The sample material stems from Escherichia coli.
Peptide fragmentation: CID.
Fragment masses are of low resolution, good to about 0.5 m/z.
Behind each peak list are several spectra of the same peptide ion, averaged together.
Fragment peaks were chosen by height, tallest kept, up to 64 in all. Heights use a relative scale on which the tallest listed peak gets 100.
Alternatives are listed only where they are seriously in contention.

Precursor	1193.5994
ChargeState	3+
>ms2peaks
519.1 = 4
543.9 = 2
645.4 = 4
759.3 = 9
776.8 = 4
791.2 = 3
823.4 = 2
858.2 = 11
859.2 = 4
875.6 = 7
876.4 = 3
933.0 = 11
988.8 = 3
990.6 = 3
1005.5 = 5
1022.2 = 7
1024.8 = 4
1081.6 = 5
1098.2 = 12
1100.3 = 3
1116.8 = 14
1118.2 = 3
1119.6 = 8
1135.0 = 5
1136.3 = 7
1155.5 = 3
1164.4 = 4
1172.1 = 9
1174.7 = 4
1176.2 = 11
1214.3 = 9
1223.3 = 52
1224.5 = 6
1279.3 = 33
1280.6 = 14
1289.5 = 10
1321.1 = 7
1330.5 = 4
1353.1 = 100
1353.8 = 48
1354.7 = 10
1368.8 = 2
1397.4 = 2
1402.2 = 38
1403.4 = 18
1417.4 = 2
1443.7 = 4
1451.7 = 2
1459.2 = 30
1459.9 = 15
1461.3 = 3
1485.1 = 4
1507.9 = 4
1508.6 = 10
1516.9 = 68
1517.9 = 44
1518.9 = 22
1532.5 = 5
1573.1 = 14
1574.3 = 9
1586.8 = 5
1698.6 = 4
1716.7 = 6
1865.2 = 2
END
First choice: TADFINNVM[Oxidation]IPDALAIGQFNKPWSEIGTGLSDK
Confidence in the match: good, 90%
Modifications: oxidation on M9
Chemical formula: C160H248N40O51S
Monoisotopic mass: 3577.7763 Da
Explained intensity: 38%
Taxon: Escherichia coli
Order taken from the database: T1-D3, I5-N6, I10-D12, A13-K21, P22-I26, G27-T28, G29-D32
Explained peaks: 519.1 -> y5+ | 759.3 -> b7-NH3+ | 858.2 -> b16++ or b8-NH3+ | 875.6 -> b8+ | 876.4 -> b8+ isotope | 1098.2 -> y30+++ | 1116.8 -> y21++ | 1279.3 -> y24++ | 1289.5 -> y12+ | 1353.1 -> y25++ | 1402.2 -> y26++ | 1451.7 -> b26++ | 1459.2 -> y27++ | 1573.1 -> y29++ | 1716.7 -> b32++